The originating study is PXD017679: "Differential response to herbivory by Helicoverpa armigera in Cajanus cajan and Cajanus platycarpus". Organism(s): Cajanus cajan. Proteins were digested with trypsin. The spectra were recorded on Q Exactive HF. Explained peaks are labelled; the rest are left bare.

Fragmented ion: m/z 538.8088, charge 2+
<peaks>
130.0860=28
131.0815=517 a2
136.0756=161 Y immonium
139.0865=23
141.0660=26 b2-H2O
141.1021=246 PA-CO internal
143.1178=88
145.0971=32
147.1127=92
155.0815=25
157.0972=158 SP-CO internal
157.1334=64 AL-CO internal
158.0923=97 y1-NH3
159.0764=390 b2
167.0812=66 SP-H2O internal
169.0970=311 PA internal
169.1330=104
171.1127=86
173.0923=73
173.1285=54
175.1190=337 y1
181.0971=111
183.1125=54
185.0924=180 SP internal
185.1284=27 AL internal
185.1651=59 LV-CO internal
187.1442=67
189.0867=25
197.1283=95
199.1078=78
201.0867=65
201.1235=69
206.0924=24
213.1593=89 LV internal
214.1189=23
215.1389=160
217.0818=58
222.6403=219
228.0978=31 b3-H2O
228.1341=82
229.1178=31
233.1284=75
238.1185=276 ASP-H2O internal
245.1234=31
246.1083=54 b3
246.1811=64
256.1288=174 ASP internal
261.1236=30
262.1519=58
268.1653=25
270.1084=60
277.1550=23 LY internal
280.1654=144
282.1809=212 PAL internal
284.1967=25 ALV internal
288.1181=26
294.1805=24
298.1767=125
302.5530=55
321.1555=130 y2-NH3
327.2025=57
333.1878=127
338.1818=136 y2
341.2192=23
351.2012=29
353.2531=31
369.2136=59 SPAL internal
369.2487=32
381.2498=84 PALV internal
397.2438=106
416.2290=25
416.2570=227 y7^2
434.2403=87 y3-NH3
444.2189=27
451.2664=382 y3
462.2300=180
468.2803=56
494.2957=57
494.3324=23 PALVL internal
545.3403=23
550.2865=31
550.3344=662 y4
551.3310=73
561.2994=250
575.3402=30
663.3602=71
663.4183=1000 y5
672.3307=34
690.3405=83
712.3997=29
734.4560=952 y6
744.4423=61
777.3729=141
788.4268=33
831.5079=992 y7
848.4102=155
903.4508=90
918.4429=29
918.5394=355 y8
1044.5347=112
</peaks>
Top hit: SASPALVLYR
Match probability: 0.99
Modified residues: none; Precursor mass error: +0.4 ppm; Cleavages seen: 8 of 9; Protein match: UDP-glucose:glycoprotein glucosyltransferase 1 (KK1_017746, A0A151T7Z7); Organism: Cajanus cajan; Stretches of unproven order: S1-A2